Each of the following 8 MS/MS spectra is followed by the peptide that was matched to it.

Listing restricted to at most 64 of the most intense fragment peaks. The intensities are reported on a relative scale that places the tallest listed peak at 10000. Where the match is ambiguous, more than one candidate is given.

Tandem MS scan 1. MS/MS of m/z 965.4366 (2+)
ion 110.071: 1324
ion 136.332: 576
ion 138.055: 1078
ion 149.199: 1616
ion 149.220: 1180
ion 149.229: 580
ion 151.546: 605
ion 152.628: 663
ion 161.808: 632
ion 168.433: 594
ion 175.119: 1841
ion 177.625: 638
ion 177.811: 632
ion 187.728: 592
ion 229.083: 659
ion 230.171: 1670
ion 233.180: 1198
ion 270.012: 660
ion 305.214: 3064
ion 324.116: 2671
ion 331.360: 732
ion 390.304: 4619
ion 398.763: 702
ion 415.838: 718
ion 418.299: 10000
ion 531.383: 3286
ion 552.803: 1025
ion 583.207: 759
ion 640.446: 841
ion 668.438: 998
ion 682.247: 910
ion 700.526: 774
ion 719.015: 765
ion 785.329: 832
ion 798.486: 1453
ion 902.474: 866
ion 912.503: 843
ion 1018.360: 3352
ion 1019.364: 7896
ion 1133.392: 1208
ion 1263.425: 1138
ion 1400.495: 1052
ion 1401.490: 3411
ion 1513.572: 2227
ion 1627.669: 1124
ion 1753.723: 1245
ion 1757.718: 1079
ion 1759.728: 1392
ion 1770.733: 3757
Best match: [+304.2071]-IIHEDGYSEEEC[+45.9877]R, good
Annotated peaks:
ion 110.071: 1324 "immonium H"
ion 136.332: 576 "?"
ion 138.055: 1078 "?"
ion 149.199: 1616 "?"
ion 149.220: 1180 "?"
ion 149.229: 580 "?"
ion 151.546: 605 "?"
ion 152.628: 663 "?"
ion 161.808: 632 "?"
ion 168.433: 594 "?"
ion 175.119: 1841 "y1"
ion 177.625: 638 "?"
ion 177.811: 632 "?"
ion 187.728: 592 "?"
ion 229.083: 659 "?"
ion 230.171: 1670 "?"
ion 233.180: 1198 "?"
ion 270.012: 660 "?"
ion 305.214: 3064 "cleaved tag"
ion 324.116: 2671 "y2"
ion 331.360: 732 "?"
ion 390.304: 4619 "a1"
ion 398.763: 702 "?"
ion 415.838: 718 "?"
ion 418.299: 10000 "b1"
ion 531.383: 3286 "b2"
ion 552.803: 1025 "?"
ion 583.207: 759 "?"
ion 640.446: 841 "a3"
ion 668.438: 998 "b3"
ion 682.247: 910 "?"
ion 700.526: 774 "?"
ion 719.015: 765 "?"
ion 785.329: 832 "?"
ion 798.486: 1453 "?"
ion 902.474: 866 "?"
ion 912.503: 843 "b5"
ion 1018.360: 3352 "y8"
ion 1019.364: 7896 "?"
ion 1133.392: 1208 "y9"
ion 1263.425: 1138 "?"
ion 1400.495: 1052 "?"
ion 1401.490: 3411 "?"
ion 1513.572: 2227 "?"
ion 1627.669: 1124 "?"
ion 1753.723: 1245 "?"
ion 1757.718: 1079 "?"
ion 1759.728: 1392 "?"
ion 1770.733: 3757 "?"

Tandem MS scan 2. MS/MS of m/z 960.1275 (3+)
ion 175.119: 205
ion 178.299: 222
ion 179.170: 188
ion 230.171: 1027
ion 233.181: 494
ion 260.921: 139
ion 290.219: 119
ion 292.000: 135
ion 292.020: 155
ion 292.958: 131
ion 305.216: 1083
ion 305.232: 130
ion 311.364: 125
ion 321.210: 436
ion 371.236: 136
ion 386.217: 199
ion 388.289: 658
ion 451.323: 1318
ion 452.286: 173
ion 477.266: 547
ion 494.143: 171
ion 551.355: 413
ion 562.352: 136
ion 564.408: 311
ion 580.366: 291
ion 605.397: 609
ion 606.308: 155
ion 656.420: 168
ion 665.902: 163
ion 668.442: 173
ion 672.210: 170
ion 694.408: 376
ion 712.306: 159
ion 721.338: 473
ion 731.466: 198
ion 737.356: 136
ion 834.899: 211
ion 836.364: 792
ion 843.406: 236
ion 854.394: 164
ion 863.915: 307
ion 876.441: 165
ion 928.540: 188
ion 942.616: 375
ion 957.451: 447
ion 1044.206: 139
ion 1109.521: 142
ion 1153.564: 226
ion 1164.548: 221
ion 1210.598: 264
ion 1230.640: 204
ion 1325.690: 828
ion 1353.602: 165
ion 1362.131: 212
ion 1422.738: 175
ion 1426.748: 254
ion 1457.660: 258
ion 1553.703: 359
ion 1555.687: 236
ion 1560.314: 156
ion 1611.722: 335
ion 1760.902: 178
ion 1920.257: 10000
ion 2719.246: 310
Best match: [+304.2071]-GDEDDK[+304.2071]GPPC[+45.9877]GPVNC[+45.9877]NEK[+304.2071], good
Annotated peaks:
ion 175.119: 205 "?"
ion 178.299: 222 "?"
ion 179.170: 188 "?"
ion 230.171: 1027 "?"
ion 233.181: 494 "?"
ion 260.921: 139 "?"
ion 290.219: 119 "?"
ion 292.000: 135 "?"
ion 292.020: 155 "?"
ion 292.958: 131 "?"
ion 305.216: 1083 "cleaved tag"
ion 305.232: 130 "?"
ion 311.364: 125 "?"
ion 321.210: 436 "?"
ion 371.236: 136 "?"
ion 386.217: 199 "?"
ion 388.289: 658 "?"
ion 451.323: 1318 "y1"
ion 452.286: 173 "?"
ion 477.266: 547 "b2"
ion 494.143: 171 "?"
ion 551.355: 413 "?"
ion 562.352: 136 "y2-H2O"
ion 564.408: 311 "?"
ion 580.366: 291 "y2"
ion 605.397: 609 "?"
ion 606.308: 155 "b3"
ion 656.420: 168 "?"
ion 665.902: 163 "?"
ion 668.442: 173 "?"
ion 672.210: 170 "?"
ion 694.408: 376 "y3"
ion 712.306: 159 "?"
ion 721.338: 473 "b4"
ion 731.466: 198 "?"
ion 737.356: 136 "?"
ion 834.899: 211 "b10(2+)"
ion 836.364: 792 "b5"
ion 843.406: 236 "y4"
ion 854.394: 164 "?"
ion 863.915: 307 "?"
ion 876.441: 165 "?"
ion 928.540: 188 "?"
ion 942.616: 375 "?"
ion 957.451: 447 "y5"
ion 1044.206: 139 "?"
ion 1109.521: 142 "?"
ion 1153.564: 226 "y7"
ion 1164.548: 221 "?"
ion 1210.598: 264 "y8"
ion 1230.640: 204 "?"
ion 1325.690: 828 "b7"
ion 1353.602: 165 "?"
ion 1362.131: 212 "?"
ion 1422.738: 175 "b8"
ion 1426.748: 254 "?"
ion 1457.660: 258 "?"
ion 1553.703: 359 "y11"
ion 1555.687: 236 "?"
ion 1560.314: 156 "?"
ion 1611.722: 335 "?"
ion 1760.902: 178 "?"
ion 1920.257: 10000 "?"
ion 2719.246: 310 "?"

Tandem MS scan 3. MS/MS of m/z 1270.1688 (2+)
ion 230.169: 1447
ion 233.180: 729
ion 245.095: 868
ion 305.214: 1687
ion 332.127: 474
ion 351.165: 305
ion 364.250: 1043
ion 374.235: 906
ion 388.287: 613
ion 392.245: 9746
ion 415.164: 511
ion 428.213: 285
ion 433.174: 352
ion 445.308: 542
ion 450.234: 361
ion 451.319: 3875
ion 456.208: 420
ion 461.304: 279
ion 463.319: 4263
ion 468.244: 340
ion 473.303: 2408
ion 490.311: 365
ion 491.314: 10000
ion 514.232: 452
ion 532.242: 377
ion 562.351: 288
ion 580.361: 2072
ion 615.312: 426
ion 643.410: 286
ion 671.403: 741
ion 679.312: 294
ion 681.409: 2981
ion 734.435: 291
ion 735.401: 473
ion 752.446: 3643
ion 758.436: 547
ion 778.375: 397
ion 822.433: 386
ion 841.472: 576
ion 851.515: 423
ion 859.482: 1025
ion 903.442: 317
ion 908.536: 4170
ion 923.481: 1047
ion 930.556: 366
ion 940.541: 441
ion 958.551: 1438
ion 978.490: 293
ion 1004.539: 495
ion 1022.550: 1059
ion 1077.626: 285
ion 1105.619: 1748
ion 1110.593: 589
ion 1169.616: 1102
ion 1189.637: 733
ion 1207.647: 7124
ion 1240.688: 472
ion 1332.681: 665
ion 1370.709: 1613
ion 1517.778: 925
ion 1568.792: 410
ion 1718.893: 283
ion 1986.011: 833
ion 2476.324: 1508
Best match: [TMTpro]-SVPM[Oxidation]STVFYPSDGVATEK[TMTpro], firm
Annotated peaks:
ion 230.169: 1447 "?"
ion 233.180: 729 "?"
ion 245.095: 868 "PM[Oxidation] internal"
ion 305.214: 1687 "cleaved tag"
ion 332.127: 474 "PM[Oxidation]S internal"
ion 351.165: 305 "?"
ion 364.250: 1043 "a1"
ion 374.235: 906 "?"
ion 388.287: 613 "?"
ion 392.245: 9746 "b1"
ion 415.164: 511 "?"
ion 428.213: 285 "?"
ion 433.174: 352 "PM[Oxidation]ST internal"
ion 445.308: 542 "?"
ion 450.234: 361 "?"
ion 451.319: 3875 "y1"
ion 456.208: 420 "PSDGV internal"
ion 461.304: 279 "?"
ion 463.319: 4263 "a2"
ion 468.244: 340 "?"
ion 473.303: 2408 "b2-H2O"
ion 490.311: 365 "?"
ion 491.314: 10000 "b2"
ion 514.232: 452 "?"
ion 532.242: 377 "PM[Oxidation]STV internal"
ion 562.351: 288 "y2-H2O"
ion 580.361: 2072 "y2"
ion 615.312: 426 "?"
ion 643.410: 286 "?"
ion 671.403: 741 "b4-CH4SO"
ion 679.312: 294 "PM[Oxidation]STVF internal"
ion 681.409: 2981 "y3"
ion 734.435: 291 "y4-H2O"
ion 735.401: 473 "b4"
ion 752.446: 3643 "y4"
ion 758.436: 547 "b5-CH4SO"
ion 778.375: 397 "?"
ion 822.433: 386 "b5"
ion 841.472: 576 "?"
ion 851.515: 423 "y5"
ion 859.482: 1025 "b6-CH4SO"
ion 903.442: 317 "?"
ion 908.536: 4170 "y6"
ion 923.481: 1047 "b6"
ion 930.556: 366 "?"
ion 940.541: 441 "?"
ion 958.551: 1438 "b7-CH4SO"
ion 978.490: 293 "?"
ion 1004.539: 495 "b7-H2O"
ion 1022.550: 1059 "b7"
ion 1077.626: 285 "?"
ion 1105.619: 1748 "b8-CH4SO"
ion 1110.593: 589 "y8"
ion 1169.616: 1102 "b8"
ion 1189.637: 733 "y9-H2O"
ion 1207.647: 7124 "y9"
ion 1240.688: 472 "?"
ion 1332.681: 665 "b9"
ion 1370.709: 1613 "y10"
ion 1517.778: 925 "y11"
ion 1568.792: 410 "?"
ion 1718.893: 283 "?"
ion 1986.011: 833 "?"
ion 2476.324: 1508 "?"

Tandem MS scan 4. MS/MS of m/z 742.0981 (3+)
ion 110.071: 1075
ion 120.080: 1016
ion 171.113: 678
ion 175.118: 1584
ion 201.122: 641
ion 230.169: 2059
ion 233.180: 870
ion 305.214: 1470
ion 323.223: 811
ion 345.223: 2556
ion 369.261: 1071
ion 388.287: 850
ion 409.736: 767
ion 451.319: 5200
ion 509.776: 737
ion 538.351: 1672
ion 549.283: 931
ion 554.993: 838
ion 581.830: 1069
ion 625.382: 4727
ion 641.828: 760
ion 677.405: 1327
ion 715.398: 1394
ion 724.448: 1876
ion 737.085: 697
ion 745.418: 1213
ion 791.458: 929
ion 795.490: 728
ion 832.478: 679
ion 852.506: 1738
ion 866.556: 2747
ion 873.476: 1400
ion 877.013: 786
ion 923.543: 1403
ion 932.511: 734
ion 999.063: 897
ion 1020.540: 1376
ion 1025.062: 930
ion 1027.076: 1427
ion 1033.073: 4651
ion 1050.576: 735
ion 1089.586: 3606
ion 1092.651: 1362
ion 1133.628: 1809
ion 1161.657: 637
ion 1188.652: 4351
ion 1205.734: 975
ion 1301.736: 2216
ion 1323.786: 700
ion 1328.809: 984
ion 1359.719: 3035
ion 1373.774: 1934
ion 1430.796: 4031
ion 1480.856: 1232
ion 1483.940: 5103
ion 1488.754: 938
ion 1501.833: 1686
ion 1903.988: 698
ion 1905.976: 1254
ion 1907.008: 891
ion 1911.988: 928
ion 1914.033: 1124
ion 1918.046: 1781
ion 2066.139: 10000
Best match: [TMTpro]-LREDAEAVLAGAVSSK[TMTpro], firm
Annotated peaks:
ion 110.071: 1075 "?"
ion 120.080: 1016 "?"
ion 171.113: 678 "?"
ion 175.118: 1584 "?"
ion 201.122: 641 "?"
ion 230.169: 2059 "?"
ion 233.180: 870 "?"
ion 305.214: 1470 "cleaved tag"
ion 323.223: 811 "?"
ion 345.223: 2556 "?"
ion 369.261: 1071 "?"
ion 388.287: 850 "?"
ion 409.736: 767 "b4(2+)"
ion 451.319: 5200 "y1"
ion 509.776: 737 "b6(2+)"
ion 538.351: 1672 "y2"
ion 549.283: 931 "?"
ion 554.993: 838 "?"
ion 581.830: 1069 "?"
ion 625.382: 4727 "y3"
ion 641.828: 760 "?"
ion 677.405: 1327 "?"
ion 715.398: 1394 "b11(2+)"
ion 724.448: 1876 "y4"
ion 737.085: 697 "?"
ion 745.418: 1213 "?"
ion 791.458: 929 "?"
ion 795.490: 728 "y5"
ion 832.478: 679 "?"
ion 852.506: 1738 "y6"
ion 866.556: 2747 "?"
ion 873.476: 1400 "?"
ion 877.013: 786 "?"
ion 923.543: 1403 "y7"
ion 932.511: 734 "?"
ion 999.063: 897 "?"
ion 1020.540: 1376 "?"
ion 1025.062: 930 "?"
ion 1027.076: 1427 "?"
ion 1033.073: 4651 "?"
ion 1050.576: 735 "?"
ion 1089.586: 3606 "b7"
ion 1092.651: 1362 "?"
ion 1133.628: 1809 "?"
ion 1161.657: 637 "?"
ion 1188.652: 4351 "b8"
ion 1205.734: 975 "?"
ion 1301.736: 2216 "b9"
ion 1323.786: 700 "?"
ion 1328.809: 984 "?"
ion 1359.719: 3035 "?"
ion 1373.774: 1934 "?"
ion 1430.796: 4031 "?"
ion 1480.856: 1232 "?"
ion 1483.940: 5103 "?"
ion 1488.754: 938 "?"
ion 1501.833: 1686 "?"
ion 1903.988: 698 "?"
ion 1905.976: 1254 "?"
ion 1907.008: 891 "?"
ion 1911.988: 928 "?"
ion 1914.033: 1124 "?"
ion 1918.046: 1781 "?"
ion 2066.139: 10000 "?"

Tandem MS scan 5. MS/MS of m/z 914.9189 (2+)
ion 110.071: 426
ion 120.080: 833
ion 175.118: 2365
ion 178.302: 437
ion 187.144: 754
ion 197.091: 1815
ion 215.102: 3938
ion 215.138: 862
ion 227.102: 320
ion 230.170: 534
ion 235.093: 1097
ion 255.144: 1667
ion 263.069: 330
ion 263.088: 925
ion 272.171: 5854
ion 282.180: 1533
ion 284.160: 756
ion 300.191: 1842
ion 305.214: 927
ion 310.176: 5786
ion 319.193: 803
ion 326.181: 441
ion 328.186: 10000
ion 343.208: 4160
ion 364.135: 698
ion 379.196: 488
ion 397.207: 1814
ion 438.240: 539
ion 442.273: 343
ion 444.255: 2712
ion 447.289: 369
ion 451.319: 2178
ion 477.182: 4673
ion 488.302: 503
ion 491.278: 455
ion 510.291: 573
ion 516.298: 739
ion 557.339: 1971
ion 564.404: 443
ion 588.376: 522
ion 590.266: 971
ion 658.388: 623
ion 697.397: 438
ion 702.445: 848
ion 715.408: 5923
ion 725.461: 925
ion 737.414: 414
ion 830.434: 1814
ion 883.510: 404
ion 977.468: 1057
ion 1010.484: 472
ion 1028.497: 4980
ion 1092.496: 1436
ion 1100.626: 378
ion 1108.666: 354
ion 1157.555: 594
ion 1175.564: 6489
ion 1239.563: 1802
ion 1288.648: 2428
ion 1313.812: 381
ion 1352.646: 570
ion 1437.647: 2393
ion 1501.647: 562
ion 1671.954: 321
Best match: [+42.0106]-ATLC[+45.9877]LFDM[+15.9949]DGTLTAPR, good
Annotated peaks:
ion 110.071: 426 "?"
ion 120.080: 833 "immonium F"
ion 175.118: 2365 "y1"
ion 178.302: 437 "?"
ion 187.144: 754 "TL-CO internal"
ion 197.091: 1815 "b2-H2O"
ion 215.102: 3938 "b2"
ion 215.138: 862 "TL internal"
ion 227.102: 320 "?"
ion 230.170: 534 "?"
ion 235.093: 1097 "LC[+45.9877]-CO internal"
ion 255.144: 1667 "y2-NH3"
ion 263.069: 330 "DM[+15.9949] internal"
ion 263.088: 925 "LC[+45.9877] internal"
ion 272.171: 5854 "y2"
ion 282.180: 1533 "?"
ion 284.160: 756 "?"
ion 300.191: 1842 "a3"
ion 305.214: 927 "?"
ion 310.176: 5786 "b3-H2O"
ion 319.193: 803 "?"
ion 326.181: 441 "y3-NH3"
ion 328.186: 10000 "b3"
ion 343.208: 4160 "y3"
ion 364.135: 698 "TLC[+45.9877] internal"
ion 379.196: 488 "?"
ion 397.207: 1814 "?"
ion 438.240: 539 "?"
ion 442.273: 343 "?"
ion 444.255: 2712 "y4"
ion 447.289: 369 "?"
ion 451.319: 2178 "?"
ion 477.182: 4673 "b4"
ion 488.302: 503 "?"
ion 491.278: 455 "?"
ion 510.291: 573 "?"
ion 516.298: 739 "?"
ion 557.339: 1971 "y5"
ion 564.404: 443 "?"
ion 588.376: 522 "?"
ion 590.266: 971 "b5"
ion 658.388: 623 "y6"
ion 697.397: 438 "y7-H2O"
ion 702.445: 848 "?"
ion 715.408: 5923 "y7"
ion 725.461: 925 "?"
ion 737.414: 414 "?"
ion 830.434: 1814 "y8"
ion 883.510: 404 "?"
ion 977.468: 1057 "y9"
ion 1010.484: 472 "?"
ion 1028.497: 4980 "y10-CH4SO"
ion 1092.496: 1436 "y10"
ion 1100.626: 378 "?"
ion 1108.666: 354 "?"
ion 1157.555: 594 "?"
ion 1175.564: 6489 "y11-CH4SO"
ion 1239.563: 1802 "y11"
ion 1288.648: 2428 "y12-CH4SO"
ion 1313.812: 381 "?"
ion 1352.646: 570 "y12"
ion 1437.647: 2393 "y13-CH4SO"
ion 1501.647: 562 "y13"
ion 1671.954: 321 "?"

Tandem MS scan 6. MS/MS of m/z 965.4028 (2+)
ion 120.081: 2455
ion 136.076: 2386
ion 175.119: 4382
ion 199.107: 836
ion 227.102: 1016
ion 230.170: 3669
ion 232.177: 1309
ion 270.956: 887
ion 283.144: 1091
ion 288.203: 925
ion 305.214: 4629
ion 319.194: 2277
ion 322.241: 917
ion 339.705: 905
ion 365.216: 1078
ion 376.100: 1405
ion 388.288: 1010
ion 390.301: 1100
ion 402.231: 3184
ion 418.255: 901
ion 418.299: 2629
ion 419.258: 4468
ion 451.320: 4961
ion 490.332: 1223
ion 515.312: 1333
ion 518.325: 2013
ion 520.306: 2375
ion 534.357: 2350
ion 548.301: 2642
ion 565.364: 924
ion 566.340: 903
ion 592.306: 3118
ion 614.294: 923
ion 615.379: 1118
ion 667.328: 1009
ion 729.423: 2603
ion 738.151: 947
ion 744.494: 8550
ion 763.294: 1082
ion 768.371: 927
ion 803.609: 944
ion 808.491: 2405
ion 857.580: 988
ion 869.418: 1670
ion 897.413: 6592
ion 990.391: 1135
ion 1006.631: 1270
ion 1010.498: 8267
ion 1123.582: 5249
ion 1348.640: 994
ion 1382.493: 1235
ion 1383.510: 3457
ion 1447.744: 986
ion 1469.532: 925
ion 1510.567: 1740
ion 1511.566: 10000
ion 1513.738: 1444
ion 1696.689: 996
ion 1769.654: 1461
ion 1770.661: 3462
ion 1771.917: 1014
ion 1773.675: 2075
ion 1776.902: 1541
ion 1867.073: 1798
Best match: [+304.2071]-DGAPFC[+45.9877]PEC[+45.9877]YFER, good
Annotated peaks:
ion 120.081: 2455 "immonium F"
ion 136.076: 2386 "immonium Y"
ion 175.119: 4382 "y1"
ion 199.107: 836 "?"
ion 227.102: 1016 "?"
ion 230.170: 3669 "?"
ion 232.177: 1309 "?"
ion 270.956: 887 "?"
ion 283.144: 1091 "?"
ion 288.203: 925 "?"
ion 305.214: 4629 "cleaved tag"
ion 319.194: 2277 "?"
ion 322.241: 917 "?"
ion 339.705: 905 "?"
ion 365.216: 1078 "?"
ion 376.100: 1405 "?"
ion 388.288: 1010 "?"
ion 390.301: 1100 "?"
ion 402.231: 3184 "?"
ion 418.255: 901 "?"
ion 418.299: 2629 "?"
ion 419.258: 4468 "?"
ion 451.320: 4961 "?"
ion 490.332: 1223 "?"
ion 515.312: 1333 "?"
ion 518.325: 2013 "?"
ion 520.306: 2375 "a3"
ion 534.357: 2350 "?"
ion 548.301: 2642 "b3"
ion 565.364: 924 "?"
ion 566.340: 903 "?"
ion 592.306: 3118 "?"
ion 614.294: 923 "y4"
ion 615.379: 1118 "?"
ion 667.328: 1009 "?"
ion 729.423: 2603 "?"
ion 738.151: 947 "?"
ion 744.494: 8550 "?"
ion 763.294: 1082 "y5"
ion 768.371: 927 "?"
ion 803.609: 944 "?"
ion 808.491: 2405 "?"
ion 857.580: 988 "?"
ion 869.418: 1670 "?"
ion 897.413: 6592 "?"
ion 990.391: 1135 "?"
ion 1006.631: 1270 "?"
ion 1010.498: 8267 "?"
ion 1123.582: 5249 "?"
ion 1348.640: 994 "?"
ion 1382.493: 1235 "y10"
ion 1383.510: 3457 "?"
ion 1447.744: 986 "?"
ion 1469.532: 925 "?"
ion 1510.567: 1740 "y12"
ion 1511.566: 10000 "?"
ion 1513.738: 1444 "?"
ion 1696.689: 996 "?"
ion 1769.654: 1461 "?"
ion 1770.661: 3462 "?"
ion 1771.917: 1014 "?"
ion 1773.675: 2075 "?"
ion 1776.902: 1541 "?"
ion 1867.073: 1798 "?"

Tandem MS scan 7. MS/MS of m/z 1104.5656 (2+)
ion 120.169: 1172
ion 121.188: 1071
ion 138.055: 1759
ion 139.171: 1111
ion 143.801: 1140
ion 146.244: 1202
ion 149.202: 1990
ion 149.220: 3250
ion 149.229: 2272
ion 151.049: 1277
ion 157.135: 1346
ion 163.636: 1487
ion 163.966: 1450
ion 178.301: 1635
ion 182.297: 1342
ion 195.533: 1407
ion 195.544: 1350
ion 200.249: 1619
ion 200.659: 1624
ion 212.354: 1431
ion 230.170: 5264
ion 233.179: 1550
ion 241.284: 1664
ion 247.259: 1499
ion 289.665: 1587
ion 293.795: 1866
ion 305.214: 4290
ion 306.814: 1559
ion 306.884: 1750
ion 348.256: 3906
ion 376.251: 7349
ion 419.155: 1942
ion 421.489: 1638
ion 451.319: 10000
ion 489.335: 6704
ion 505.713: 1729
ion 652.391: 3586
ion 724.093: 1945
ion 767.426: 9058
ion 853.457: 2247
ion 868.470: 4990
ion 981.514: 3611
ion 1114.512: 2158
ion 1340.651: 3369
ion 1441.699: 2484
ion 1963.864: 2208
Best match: [+304.2071]-AIYDTPC[+45.9877]IQAESDK[+304.2071], good
Annotated peaks:
ion 120.169: 1172 "?"
ion 121.188: 1071 "?"
ion 138.055: 1759 "?"
ion 139.171: 1111 "?"
ion 143.801: 1140 "?"
ion 146.244: 1202 "?"
ion 149.202: 1990 "?"
ion 149.220: 3250 "?"
ion 149.229: 2272 "?"
ion 151.049: 1277 "?"
ion 157.135: 1346 "?"
ion 163.636: 1487 "?"
ion 163.966: 1450 "?"
ion 178.301: 1635 "?"
ion 182.297: 1342 "?"
ion 195.533: 1407 "?"
ion 195.544: 1350 "?"
ion 200.249: 1619 "?"
ion 200.659: 1624 "?"
ion 212.354: 1431 "?"
ion 230.170: 5264 "?"
ion 233.179: 1550 "?"
ion 241.284: 1664 "?"
ion 247.259: 1499 "?"
ion 289.665: 1587 "?"
ion 293.795: 1866 "?"
ion 305.214: 4290 "cleaved tag"
ion 306.814: 1559 "?"
ion 306.884: 1750 "?"
ion 348.256: 3906 "a1"
ion 376.251: 7349 "b1"
ion 419.155: 1942 "?"
ion 421.489: 1638 "?"
ion 451.319: 10000 "y1"
ion 489.335: 6704 "b2"
ion 505.713: 1729 "?"
ion 652.391: 3586 "b3"
ion 724.093: 1945 "?"
ion 767.426: 9058 "b4"
ion 853.457: 2247 "y5"
ion 868.470: 4990 "b5"
ion 981.514: 3611 "y6"
ion 1114.512: 2158 "b7"
ion 1340.651: 3369 "y9"
ion 1441.699: 2484 "y10"
ion 1963.864: 2208 "?"

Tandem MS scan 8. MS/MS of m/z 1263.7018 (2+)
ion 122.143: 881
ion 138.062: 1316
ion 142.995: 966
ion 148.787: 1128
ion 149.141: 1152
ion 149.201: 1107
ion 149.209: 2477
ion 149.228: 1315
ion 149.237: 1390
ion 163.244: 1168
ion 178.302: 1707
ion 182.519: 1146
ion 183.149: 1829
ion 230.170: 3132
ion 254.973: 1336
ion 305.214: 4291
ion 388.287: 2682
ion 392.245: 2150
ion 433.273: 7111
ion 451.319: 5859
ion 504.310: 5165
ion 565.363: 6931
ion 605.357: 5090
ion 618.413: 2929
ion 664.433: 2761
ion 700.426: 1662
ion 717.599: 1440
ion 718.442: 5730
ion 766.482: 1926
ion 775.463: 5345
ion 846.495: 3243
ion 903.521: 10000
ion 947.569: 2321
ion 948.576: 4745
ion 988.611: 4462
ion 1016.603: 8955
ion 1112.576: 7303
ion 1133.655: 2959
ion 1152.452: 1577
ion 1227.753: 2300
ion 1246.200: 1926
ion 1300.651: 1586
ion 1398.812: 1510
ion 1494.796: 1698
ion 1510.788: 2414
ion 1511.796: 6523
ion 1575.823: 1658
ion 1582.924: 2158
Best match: [+304.2071]-QATLGAGLPISTPC[+45.9877]TTVNK[+304.2071], good
Annotated peaks:
ion 122.143: 881 "?"
ion 138.062: 1316 "?"
ion 142.995: 966 "?"
ion 148.787: 1128 "?"
ion 149.141: 1152 "?"
ion 149.201: 1107 "?"
ion 149.209: 2477 "?"
ion 149.228: 1315 "?"
ion 149.237: 1390 "?"
ion 163.244: 1168 "?"
ion 178.302: 1707 "?"
ion 182.519: 1146 "?"
ion 183.149: 1829 "?"
ion 230.170: 3132 "?"
ion 254.973: 1336 "?"
ion 305.214: 4291 "cleaved tag"
ion 388.287: 2682 "?"
ion 392.245: 2150 "?"
ion 433.273: 7111 "b1"
ion 451.319: 5859 "y1"
ion 504.310: 5165 "b2"
ion 565.363: 6931 "y2"
ion 605.357: 5090 "b3"
ion 618.413: 2929 "?"
ion 664.433: 2761 "y3"
ion 700.426: 1662 "b4-H2O"
ion 717.599: 1440 "?"
ion 718.442: 5730 "b4"
ion 766.482: 1926 "?"
ion 775.463: 5345 "b5"
ion 846.495: 3243 "b6"
ion 903.521: 10000 "b7"
ion 947.569: 2321 "?"
ion 948.576: 4745 "?"
ion 988.611: 4462 "a8"
ion 1016.603: 8955 "b8"
ion 1112.576: 7303 "y7"
ion 1133.655: 2959 "?"
ion 1152.452: 1577 "?"
ion 1227.753: 2300 "?"
ion 1246.200: 1926 "?"
ion 1300.651: 1586 "y9"
ion 1398.812: 1510 "?"
ion 1494.796: 1698 "?"
ion 1510.788: 2414 "y11"
ion 1511.796: 6523 "?"
ion 1575.823: 1658 "?"
ion 1582.924: 2158 "?"

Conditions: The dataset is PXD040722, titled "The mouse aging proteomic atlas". Species: Mus musculus. Tissue pulverised in liquid nitrogen; whole-tissue lysate in Laemmli buffer or low-soluble fraction after SDS/water washes; S-Trap trypsin digestion, TMT16plex labelling, high-pH RP fractionation; nano-LC C18 on Orbitrap Fusion Lumos, positive DDA. The protein sample was treated with trypsin for digestion. Measured on Orbitrap Fusion Lumos.